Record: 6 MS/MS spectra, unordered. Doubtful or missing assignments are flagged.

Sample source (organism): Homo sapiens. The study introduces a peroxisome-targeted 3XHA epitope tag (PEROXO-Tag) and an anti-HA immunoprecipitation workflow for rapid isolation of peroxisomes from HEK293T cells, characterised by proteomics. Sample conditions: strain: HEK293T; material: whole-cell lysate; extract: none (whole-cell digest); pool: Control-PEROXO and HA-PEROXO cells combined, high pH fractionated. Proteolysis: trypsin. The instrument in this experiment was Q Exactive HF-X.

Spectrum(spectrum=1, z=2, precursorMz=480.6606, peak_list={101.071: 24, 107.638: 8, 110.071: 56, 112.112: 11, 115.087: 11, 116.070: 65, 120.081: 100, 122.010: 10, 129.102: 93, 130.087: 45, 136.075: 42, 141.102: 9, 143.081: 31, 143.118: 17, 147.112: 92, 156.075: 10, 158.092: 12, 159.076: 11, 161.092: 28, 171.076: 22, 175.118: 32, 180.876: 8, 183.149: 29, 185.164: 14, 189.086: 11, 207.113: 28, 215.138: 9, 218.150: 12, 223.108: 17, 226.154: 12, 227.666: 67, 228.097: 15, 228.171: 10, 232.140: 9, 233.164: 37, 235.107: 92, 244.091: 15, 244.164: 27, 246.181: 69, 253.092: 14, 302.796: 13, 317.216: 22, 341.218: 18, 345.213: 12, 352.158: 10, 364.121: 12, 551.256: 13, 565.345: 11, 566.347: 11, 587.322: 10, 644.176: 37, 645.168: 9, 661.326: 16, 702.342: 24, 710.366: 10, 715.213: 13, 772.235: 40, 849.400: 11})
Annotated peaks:
y1 +R 175.118
y2 +G 232.140
y5 +C(+45.99)NC(+45.99) 644.176
y6 +A 715.213
y7 +G 772.235
b2 +ST 189.086
y1-NH3 158.092
b2-H2O 171.076
b3-H2O 228.097
a2 161.092
Putative IDs:
1. STGAC(+45.99)NC(+45.99)GR - 90%

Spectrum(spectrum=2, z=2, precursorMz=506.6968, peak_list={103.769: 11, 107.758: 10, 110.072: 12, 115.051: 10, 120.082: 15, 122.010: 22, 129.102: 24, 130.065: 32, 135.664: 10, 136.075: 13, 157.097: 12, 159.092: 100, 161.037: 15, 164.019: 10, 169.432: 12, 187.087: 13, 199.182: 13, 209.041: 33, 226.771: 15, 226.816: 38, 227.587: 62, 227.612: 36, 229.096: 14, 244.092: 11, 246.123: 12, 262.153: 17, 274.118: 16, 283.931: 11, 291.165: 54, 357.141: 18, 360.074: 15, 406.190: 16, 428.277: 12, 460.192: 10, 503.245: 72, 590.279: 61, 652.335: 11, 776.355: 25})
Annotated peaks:
y3 +GSK 291.165
y4 +D 406.190
y5 +P 503.245
y6 +S 590.279
y7 +W 776.355
y1-H2O 129.102
a1 122.010
a2 209.041
internal SW-CO 246.123
internal SW 274.118
internal SPDG 357.141
Imm-W 159.092
Putative IDs:
1. C(+45.99)SWSPDGSK - 99%

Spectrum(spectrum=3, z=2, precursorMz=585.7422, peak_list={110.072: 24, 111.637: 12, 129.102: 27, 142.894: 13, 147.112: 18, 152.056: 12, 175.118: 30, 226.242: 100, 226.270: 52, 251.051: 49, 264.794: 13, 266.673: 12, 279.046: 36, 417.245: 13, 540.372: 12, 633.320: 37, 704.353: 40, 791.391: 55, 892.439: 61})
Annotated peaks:
y1 +R 175.118
y3 +LE 417.245
y5 +SE 633.320
y6 +A 704.353
y7 +S 791.391
y8 +T 892.439
b2 +C(+45.99)E 279.046
a2 251.051
Putative IDs:
1. C(+45.99)ETSASELER - 99%

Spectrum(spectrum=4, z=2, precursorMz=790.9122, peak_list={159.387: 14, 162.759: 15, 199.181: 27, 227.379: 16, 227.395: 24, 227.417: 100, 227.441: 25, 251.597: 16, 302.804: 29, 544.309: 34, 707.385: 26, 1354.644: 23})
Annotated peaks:
y5 544.309
y6 +Y 707.385
y12 1354.644
a2 199.181
Putative IDs:
1. LIGTNC(+45.99)IIYPVNSK - 60%
2. another sequence or form - 40%

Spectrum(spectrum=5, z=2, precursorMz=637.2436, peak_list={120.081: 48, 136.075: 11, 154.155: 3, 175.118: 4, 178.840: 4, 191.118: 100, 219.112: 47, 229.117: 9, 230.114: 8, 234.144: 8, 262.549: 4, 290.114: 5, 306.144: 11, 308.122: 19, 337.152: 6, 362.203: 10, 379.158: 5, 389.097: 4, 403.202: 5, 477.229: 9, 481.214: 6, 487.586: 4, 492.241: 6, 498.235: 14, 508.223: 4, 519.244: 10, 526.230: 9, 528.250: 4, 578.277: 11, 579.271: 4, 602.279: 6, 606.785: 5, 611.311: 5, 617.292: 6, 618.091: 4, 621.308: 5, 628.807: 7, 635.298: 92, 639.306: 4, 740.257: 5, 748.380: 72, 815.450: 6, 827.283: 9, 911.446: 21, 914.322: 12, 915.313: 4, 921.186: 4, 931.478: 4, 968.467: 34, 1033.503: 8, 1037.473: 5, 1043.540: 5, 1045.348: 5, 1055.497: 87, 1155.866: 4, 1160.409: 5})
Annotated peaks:
y1 +R 175.118
y6 740.257
y7 +S 827.283
y8 +S 914.322
y9 +M 1045.348
b2 +ID 229.117
Putative IDs:
1. IDMSSNNGC(+45.99)MR - 90%

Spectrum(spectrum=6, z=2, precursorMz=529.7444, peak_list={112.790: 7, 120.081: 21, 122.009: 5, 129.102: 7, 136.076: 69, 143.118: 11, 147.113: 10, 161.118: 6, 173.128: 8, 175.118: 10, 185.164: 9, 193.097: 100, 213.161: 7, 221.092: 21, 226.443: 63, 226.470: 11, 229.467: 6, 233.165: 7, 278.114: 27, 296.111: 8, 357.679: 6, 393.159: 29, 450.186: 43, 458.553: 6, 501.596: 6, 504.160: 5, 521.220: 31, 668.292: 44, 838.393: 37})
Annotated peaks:
y1 +K 147.113
y2 +C(+45.99) 296.111
y3 +P 393.159
y4 +G 450.186
y5 +A 521.220
y6 +F 668.292
y8 +GL 838.393
b2 +GY 221.092
b3 +G 278.114
y1-H2O 129.102
a2 193.097
Imm-F 120.081
Imm-Y 136.076
Putative IDs:
1. GYGLFAGPC(+45.99)K - 99%